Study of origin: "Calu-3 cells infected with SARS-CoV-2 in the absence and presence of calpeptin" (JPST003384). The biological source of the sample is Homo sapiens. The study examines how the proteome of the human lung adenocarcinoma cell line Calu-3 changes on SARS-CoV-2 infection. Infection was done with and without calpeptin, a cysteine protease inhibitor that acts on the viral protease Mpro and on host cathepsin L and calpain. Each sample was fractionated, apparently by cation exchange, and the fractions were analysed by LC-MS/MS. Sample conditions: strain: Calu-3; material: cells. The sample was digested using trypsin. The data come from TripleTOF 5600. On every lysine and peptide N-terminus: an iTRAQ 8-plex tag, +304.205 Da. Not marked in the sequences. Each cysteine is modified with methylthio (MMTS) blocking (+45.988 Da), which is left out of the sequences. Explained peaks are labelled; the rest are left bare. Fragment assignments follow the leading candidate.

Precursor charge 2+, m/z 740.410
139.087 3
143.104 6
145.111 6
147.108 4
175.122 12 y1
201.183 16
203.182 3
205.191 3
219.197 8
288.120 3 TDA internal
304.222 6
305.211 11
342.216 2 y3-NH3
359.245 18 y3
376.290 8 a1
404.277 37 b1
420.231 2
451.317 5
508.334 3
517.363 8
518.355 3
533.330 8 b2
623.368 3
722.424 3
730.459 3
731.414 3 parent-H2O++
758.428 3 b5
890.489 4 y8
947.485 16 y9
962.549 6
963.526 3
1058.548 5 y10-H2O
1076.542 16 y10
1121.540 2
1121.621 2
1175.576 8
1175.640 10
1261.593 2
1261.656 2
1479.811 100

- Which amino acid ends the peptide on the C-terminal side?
  Arginine [R].

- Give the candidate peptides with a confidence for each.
  VEGPAFTDAIR
ID confidence: 0.99

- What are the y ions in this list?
  y1, y3, y8, y9 and y10.

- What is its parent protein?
  Protein Niban 2 (NIBAN2, Q96TA1), residues 204 to 214.

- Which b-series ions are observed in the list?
  b1, b2 and b5.

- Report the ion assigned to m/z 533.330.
  The m/z 533.330 peak is b2, meaning the first 2 residues (VE), charge 1+.